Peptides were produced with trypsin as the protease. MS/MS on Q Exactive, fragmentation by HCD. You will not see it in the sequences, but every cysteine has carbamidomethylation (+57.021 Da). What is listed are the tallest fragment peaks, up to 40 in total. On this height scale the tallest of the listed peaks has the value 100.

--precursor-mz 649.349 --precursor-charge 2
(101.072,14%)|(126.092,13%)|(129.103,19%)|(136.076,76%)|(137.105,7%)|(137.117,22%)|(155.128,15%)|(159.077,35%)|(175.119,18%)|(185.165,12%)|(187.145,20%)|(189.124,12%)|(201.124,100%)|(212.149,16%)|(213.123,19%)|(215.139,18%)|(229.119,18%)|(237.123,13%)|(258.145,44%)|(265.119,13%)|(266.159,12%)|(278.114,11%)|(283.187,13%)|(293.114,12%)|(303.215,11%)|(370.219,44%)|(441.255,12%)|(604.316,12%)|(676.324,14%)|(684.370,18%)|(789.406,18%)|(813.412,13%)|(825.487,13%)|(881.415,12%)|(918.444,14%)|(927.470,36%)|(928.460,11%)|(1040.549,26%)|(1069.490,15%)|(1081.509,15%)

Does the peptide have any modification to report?
Yes. Modification entry: a heavy SILAC label on K13.

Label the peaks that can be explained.
155.13 is y1; 212.15 is y2; 283.19 is y3; 370.22 is y4; 927.47 is y9; 1040.55 is y10; 159.08 is b2; 258.15 is b3; 137.12 is y1-H2O; 266.16 is y3-NH3

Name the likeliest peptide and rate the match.
TGVLNENTVSAGK(+8)
Assignment confidence: near certain, 99%

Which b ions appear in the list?
b2 and b3.